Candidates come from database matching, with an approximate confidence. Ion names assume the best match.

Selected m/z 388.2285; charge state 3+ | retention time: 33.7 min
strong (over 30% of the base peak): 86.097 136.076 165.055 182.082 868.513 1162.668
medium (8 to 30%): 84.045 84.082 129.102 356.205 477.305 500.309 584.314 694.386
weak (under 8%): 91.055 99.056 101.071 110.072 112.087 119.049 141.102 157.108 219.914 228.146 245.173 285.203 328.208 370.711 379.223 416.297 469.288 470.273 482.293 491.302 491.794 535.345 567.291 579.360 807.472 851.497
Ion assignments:
84.045: imm. Q-NH3
84.082: imm. K-NH3
86.097: imm. L/I
101.071: imm. Q
112.087: imm. R-NH3
136.076: imm. Y
182.082: y1
228.146: b2
285.203: internal RK
328.208: a3
356.205: b3
370.711: b6++
469.288: b4
482.293: b8-H2O++
491.302: b8++
567.291: b5-NH3
579.360: y4
584.314: b5
694.386: y5
807.472: y6
868.513: b7
1162.668: prec
Interpretation: RAQIDRKLY - 99%
Modified residues: none | Chemical formula: C51H87N17O14 | Precursor mass error: +1.6 ppm | Backbone bonds with an ion: 7 of 8 | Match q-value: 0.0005 | Protein: 5-taurinomethyluridine-[tRNA] synthase subunit MTO1, mitochondrial (MTO1, Q9Y2Z2) | Location: 126-134 | Observed mass: 1161.664 Da | Stretches of unproven order: R1-A2

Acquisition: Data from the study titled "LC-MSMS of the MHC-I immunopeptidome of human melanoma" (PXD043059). Taxon: Homo sapiens. Sample conditions: extract: MHC class I immunoprecipitated peptides. These are peptides measured without any protease digest. The instrument in this experiment was orbitrap.